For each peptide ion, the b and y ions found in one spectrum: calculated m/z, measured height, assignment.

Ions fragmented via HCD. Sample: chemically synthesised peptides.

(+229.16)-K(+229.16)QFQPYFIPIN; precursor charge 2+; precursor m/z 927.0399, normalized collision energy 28
246.1448 2 y2
343.1976 38 y3
456.2816 4 y4
587.4281 1 b1
625.8685 11 b6²⁺
699.4027 54 b7²⁺
755.9448 100 b8²⁺
804.4711 3 b9²⁺
861.0132 10 b10²⁺
862.5551 1 b3
863.4662 1 y7
990.6136 7 b4
1250.7297 2 b6
1397.7982 5 b7
1510.8822 15 b8

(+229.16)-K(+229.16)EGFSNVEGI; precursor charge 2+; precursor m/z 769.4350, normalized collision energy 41
132.1019 6 y1
189.1234 4 y2
504.2999 33 b5²⁺
561.3214 100 b6²⁺
587.4281 6 b1
610.8556 10 b7²⁺
675.3769 8 b8²⁺
703.8876 2 b9²⁺
716.4707 4 b2
773.4922 3 b3
920.5605 3 b4
1007.5926 2 b5
1121.6355 9 b6

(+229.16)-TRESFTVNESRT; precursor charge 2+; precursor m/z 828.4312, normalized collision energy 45
120.0655 7 y1
276.1666 20 y2
331.2179 36 b1
363.1987 100 y3
476.2585 50 b6²⁺
487.3190 20 b2
492.2412 8 y4
525.7927 13 b7²⁺
582.8141 41 b8²⁺
606.2842 9 y5
616.3616 8 b3
647.3354 11 b9²⁺
703.3936 8 b4
705.3526 19 y6
768.9020 9 b11²⁺
850.4620 13 b5
951.5097 21 b6
1040.5007 12 y9
1164.6211 14 b8
1169.5433 11 y10
1293.6637 8 b9

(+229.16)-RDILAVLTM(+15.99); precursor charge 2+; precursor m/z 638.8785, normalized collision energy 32
166.0532 45 y1
267.1009 60 y2
364.2368 4 b4²⁺
380.1850 13 y3
386.2713 3 b1
399.7554 27 b5²⁺
449.2896 74 b6²⁺
479.2534 3 y4
501.2982 12 b2
505.8316 100 b7²⁺
556.3555 63 b8²⁺
614.3823 3 b3
727.4664 9 b4
776.4586 1 y7
798.5035 37 b5
897.5719 79 b6
1010.6560 67 b7
1111.7036 16 b8

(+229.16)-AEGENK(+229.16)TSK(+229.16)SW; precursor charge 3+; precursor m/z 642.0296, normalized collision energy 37
301.2073 68 b1
430.2499 90 b2
487.2714 18 b3
544.3110 54 b6²⁺
594.8349 24 b7²⁺
597.8660 33 y6²⁺
616.3140 72 b4
638.3509 25 b8²⁺
649.3871 36 y3
654.8875 79 y7²⁺
719.4088 19 y8²⁺
730.3569 36 b5
736.4191 71 y4
747.9195 100 y9²⁺
812.4408 69 y10²⁺
837.4668 78 y5
860.4958 10 b10²⁺
1308.7676 7 y7

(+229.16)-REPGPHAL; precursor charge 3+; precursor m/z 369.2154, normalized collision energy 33
132.1019 21 y1
193.6393 6 b1²⁺
203.1390 13 y2
258.1606 12 b2²⁺
335.1977 65 b4²⁺
340.1979 3 y3
383.7241 100 b5²⁺
452.2535 79 b6²⁺
487.7721 8 b7²⁺
515.3139 4 b2
591.3250 4 y6
669.3881 7 b4
766.4409 5 b5

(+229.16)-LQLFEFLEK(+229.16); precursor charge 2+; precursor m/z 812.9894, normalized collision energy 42
343.2543 99 b1
376.2757 71 y1
471.3128 100 b2
505.3183 29 y2
584.3969 38 b3
618.4024 20 y3
731.4653 24 b4
765.4708 22 y4
860.5079 38 b5
894.5134 13 y5
1007.5764 17 b6
1041.5818 13 y6
1120.6604 5 b7
1154.6659 4 y7
1249.7030 2 b8

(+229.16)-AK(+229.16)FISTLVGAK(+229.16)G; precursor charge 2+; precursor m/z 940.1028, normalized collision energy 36
301.2073 27 b1
433.2972 47 y2
504.3343 25 y3
553.8524 12 b6²⁺
561.3558 100 y4
658.4652 57 b2
659.9286 10 b8²⁺
660.4242 46 y5
688.4393 12 b9²⁺
723.9579 5 b10²⁺
773.5082 19 y6
790.0028 32 y11²⁺
805.5336 46 b3
874.5559 18 y7
902.5868 61 b11²⁺
918.6177 51 b4
961.5880 46 y8
1005.6497 16 b5
1074.6720 19 y9
1106.6974 22 b6
1219.7815 40 b7
1221.7405 21 y10
1318.8499 37 b8
1375.8713 14 b9
1446.9084 17 b10
1578.9983 5 y11

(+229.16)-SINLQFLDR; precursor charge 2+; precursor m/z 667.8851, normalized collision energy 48
175.1190 100 y1
290.1459 7 y2
317.2022 47 b1
403.2299 9 y3
430.2863 33 b2
544.3292 93 b3
550.2984 6 y4
657.4133 25 b4
678.3569 3 y5
785.4719 17 b5
791.4410 4 y6
905.4839 3 y7

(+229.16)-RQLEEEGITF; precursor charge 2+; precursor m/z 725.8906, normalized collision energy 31
166.0863 16 y1
267.1339 39 y2
386.2713 3 b1
443.2532 12 b5²⁺
507.7745 30 b6²⁺
514.3299 1 b2
536.2852 100 b7²⁺
592.8273 62 b8²⁺
627.4139 2 b3
643.3511 53 b9²⁺
756.4565 7 b4
885.4991 8 b5
1014.5417 11 b6
1071.5632 51 b7
1184.6472 29 b8
1285.6949 3 b9